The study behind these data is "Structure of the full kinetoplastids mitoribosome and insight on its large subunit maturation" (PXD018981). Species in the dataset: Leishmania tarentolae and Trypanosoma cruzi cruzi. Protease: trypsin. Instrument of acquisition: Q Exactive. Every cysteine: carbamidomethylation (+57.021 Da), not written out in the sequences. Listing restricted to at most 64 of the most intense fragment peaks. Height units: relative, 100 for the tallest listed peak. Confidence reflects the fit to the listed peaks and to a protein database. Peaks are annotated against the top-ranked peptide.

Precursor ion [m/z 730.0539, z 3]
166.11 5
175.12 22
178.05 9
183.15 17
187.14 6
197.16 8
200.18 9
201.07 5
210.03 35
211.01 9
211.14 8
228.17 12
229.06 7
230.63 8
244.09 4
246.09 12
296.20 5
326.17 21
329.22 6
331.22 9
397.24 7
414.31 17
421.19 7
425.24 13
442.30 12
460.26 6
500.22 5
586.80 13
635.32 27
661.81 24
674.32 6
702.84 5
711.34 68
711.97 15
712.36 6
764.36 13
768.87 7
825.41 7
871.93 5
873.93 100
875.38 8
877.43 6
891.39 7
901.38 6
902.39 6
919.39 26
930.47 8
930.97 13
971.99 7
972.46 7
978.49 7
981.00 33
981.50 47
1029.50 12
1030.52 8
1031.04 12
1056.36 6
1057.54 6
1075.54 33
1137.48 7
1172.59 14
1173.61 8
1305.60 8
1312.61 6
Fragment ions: 175.12 y_1, 331.22 y_2, 166.11 y_2²⁺, 460.26 y_3, 230.63 y_3²⁺, 661.81 y_11²⁺, 711.34 y_12²⁺, 768.87 y_13²⁺, 825.41 y_14²⁺, 873.93 y_15²⁺, 930.47 y_16²⁺, 981.00 y_17²⁺, 1030.52 y_18²⁺, 228.17 b_2, 329.22 b_3, 442.30 b_4, 1137.48 y_9-NH3, 1305.60 y_11-NH3, 702.84 y_12-NH3²⁺, 971.99 y_17-H2O²⁺, 972.46 y_17-NH3²⁺, 211.14 b_2-NH3, 200.18 a_2, 414.31 a_4, 326.17 int PLD, 425.24 int PLDV, 930.97 y_16²⁺ isotope, 981.50 y_17²⁺ isotope
Peptide candidates:
* KVTLPLDVPAPYTSMDERR | near certain, 99%
Modified residues: none
Mass error: +1.9 ppm
Explained intensity: 56%
Cleavages seen: 11 of 18
Protein match: Uncharacterized protein (C3747_22g313, A0A2V2X822)
Residues: 221-239
Species: Trypanosoma cruzi
Observed mass: 2187.140 Da